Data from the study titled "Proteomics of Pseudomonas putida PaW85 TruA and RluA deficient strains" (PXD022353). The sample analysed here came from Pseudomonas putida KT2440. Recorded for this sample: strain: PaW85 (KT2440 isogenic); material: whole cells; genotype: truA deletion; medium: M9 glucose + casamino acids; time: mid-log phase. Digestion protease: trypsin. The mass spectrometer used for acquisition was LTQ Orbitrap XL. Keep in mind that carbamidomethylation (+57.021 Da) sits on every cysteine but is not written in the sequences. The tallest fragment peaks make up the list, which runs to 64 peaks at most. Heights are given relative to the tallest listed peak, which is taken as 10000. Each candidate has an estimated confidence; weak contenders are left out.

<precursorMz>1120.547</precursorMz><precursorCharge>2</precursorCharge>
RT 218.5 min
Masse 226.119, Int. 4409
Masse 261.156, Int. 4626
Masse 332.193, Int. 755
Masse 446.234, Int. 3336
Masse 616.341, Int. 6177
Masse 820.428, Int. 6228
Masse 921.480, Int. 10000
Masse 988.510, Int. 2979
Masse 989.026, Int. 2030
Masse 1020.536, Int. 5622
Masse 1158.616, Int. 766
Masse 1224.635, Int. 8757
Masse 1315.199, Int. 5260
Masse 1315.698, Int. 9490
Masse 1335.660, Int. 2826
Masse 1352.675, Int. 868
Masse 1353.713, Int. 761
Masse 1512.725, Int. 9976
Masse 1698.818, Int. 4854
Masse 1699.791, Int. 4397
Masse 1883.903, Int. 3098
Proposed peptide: ATALGQWCQGFVTGFGLNAGGK
Est. probability: 99%
Chemical formula: C100H150N28O29S
Theoretical neutral mass: 2239.0844 Da
Explained intensity: 74%
Backbone bonds with an ion: 12 of 21
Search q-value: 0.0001
From protein: UPF0149 protein PP_5201 (PP_5201, Q88CI0)
Protein's organism: Pseudomonas putida
Assignments:
mz,ion
226.12,b3-H2O
261.16,y3
332.19,y4
446.23,y5
616.34,y7
820.43,y9
921.48,y10
1020.54,y11
1224.64,y13
1335.66,y14-NH3
1352.68,y14
1512.73,y15
1698.82,y16
1883.90,y18